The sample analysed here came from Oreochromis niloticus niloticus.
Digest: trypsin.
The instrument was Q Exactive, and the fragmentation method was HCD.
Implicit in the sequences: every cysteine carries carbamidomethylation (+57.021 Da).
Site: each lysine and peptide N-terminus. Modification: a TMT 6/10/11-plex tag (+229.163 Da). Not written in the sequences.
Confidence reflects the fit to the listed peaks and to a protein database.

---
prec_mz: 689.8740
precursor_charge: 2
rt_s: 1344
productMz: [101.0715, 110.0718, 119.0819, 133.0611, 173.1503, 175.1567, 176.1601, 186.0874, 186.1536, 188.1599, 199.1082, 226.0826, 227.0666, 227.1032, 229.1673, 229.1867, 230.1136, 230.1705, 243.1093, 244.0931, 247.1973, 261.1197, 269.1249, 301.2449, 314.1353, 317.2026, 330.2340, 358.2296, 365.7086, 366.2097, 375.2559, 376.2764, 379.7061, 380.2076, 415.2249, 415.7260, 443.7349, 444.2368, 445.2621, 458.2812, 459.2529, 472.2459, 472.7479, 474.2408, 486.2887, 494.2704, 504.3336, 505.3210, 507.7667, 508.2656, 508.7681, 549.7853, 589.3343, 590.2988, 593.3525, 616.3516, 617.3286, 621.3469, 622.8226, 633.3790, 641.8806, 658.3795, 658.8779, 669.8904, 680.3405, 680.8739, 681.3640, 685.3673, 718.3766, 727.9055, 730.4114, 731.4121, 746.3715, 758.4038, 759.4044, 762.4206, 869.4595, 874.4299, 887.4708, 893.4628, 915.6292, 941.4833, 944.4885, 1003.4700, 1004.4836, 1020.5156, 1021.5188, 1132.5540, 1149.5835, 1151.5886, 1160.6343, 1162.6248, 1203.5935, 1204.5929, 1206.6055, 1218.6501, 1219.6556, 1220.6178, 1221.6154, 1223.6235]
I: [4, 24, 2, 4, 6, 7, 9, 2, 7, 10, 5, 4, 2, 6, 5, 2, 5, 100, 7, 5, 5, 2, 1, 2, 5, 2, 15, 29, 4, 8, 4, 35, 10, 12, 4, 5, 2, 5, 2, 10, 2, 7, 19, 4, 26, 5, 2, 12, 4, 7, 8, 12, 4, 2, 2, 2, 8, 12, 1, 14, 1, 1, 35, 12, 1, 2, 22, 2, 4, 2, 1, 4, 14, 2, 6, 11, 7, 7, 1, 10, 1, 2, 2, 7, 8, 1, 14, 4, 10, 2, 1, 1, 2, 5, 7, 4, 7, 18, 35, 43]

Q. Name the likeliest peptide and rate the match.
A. QQMEQEK
Confidence: secure

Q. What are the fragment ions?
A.
tag ion: 230.1705
y1: 376.2764
b1: 358.2296
b2: 486.2887
precursor-NH3^2+: 681.3640
a1: 330.2340
b4: 746.3715
y3: 633.3790
y6: 1021.5188
y2: 505.3210
y4: 762.4206
y5: 893.4628
b3: 617.3286
b6: 1003.4700
b5: 874.4299
a4: 718.3766
a3: 589.3343
immonium Q: 101.0715
precursor-H2O^2+: 680.8739
y3-NH3: 616.3516